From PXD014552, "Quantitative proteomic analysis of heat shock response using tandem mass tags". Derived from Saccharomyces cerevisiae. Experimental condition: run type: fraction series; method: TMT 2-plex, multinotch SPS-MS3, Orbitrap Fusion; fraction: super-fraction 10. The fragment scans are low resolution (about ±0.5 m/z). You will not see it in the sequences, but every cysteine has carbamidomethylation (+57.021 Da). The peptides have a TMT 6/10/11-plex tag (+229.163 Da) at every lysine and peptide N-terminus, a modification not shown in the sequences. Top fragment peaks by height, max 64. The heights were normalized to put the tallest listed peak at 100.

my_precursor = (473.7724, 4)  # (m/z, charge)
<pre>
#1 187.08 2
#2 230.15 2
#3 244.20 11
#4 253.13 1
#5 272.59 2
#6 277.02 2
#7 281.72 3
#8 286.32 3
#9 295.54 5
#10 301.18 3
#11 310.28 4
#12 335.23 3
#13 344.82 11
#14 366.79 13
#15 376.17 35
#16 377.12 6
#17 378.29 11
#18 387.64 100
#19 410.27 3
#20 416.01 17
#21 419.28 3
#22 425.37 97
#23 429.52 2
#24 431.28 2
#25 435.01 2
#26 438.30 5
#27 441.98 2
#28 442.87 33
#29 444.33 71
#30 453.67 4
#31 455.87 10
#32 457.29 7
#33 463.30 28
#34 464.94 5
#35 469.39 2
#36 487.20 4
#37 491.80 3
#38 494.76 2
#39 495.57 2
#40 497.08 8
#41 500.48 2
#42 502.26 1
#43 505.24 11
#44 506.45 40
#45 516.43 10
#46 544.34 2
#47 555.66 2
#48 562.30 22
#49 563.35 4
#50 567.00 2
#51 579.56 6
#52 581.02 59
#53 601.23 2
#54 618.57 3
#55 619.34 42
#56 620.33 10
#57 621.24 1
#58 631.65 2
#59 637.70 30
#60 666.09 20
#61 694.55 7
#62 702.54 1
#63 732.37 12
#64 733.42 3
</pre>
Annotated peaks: 376.17 = y1, 505.24 = y2, 562.30 = y3, 281.72 = y3++, 619.34 = y4, 732.37 = y5, 366.79 = y5++, 442.87 = b3++, 516.43 = b4++, 581.02 = b5++, 387.64 = b5+++, 637.70 = b6++, 425.37 = b6+++, 666.09 = b7++, 444.33 = b7+++, 694.55 = b8++, 463.30 = b8+++, 506.45 = b9+++, 487.20 = y2-H2O, 377.12 = y1 iso1, 563.35 = y3 iso1, 620.33 = y4 iso1, 733.42 = y5 iso1
Interpretation: CKHFELGGEK, very high, 99%
Precursor error: +0.6 ppm
Backbone bonds with an ion: 7 of 9